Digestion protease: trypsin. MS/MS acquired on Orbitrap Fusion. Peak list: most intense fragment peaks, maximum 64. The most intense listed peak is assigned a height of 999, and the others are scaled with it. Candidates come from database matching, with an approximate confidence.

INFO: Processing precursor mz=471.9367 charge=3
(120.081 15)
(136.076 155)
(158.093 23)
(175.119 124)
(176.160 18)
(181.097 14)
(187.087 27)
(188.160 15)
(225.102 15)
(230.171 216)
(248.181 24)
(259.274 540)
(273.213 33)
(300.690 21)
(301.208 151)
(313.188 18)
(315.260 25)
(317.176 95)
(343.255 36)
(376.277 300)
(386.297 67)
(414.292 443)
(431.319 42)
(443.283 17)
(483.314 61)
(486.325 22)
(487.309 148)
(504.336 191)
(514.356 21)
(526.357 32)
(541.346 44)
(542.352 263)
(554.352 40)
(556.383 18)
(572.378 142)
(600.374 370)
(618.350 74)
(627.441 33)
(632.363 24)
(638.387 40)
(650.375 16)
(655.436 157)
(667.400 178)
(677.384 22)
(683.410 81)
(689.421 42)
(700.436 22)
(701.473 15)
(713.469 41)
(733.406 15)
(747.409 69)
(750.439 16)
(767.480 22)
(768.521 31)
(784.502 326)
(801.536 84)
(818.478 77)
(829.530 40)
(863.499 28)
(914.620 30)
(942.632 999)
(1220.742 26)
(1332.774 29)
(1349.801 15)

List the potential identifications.
1. [TMT6plex]-ALWM[Oxidation]YQK[TMT6plex]	0.99

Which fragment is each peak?
376.277 -> y(1) +K[TMT6plex], 504.336 -> y(2) +Q, 667.400 -> y(3) +Y, 301.208 -> b(1) +[TMT6plex]-A, 414.292 -> b(2) +L, 600.374 -> b(3) +W, 747.409 -> b(4) +M[Oxidation], 486.325 -> y(2)-18, 487.309 -> y(2)-17, 650.375 -> y(3)-17, 750.439 -> y(4)-64, 683.410 -> b(4)-64, 273.213 -> a(1), 386.297 -> a(2), 572.378 -> a(3), 136.076 -> imm. Y, 230.171 -> cleaved tag

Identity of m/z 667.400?
m/z 667.400 is identified as y(3), representing the last 3 residues (YQK), charge 1+.

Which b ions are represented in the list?
b1, b2, b3 and b4.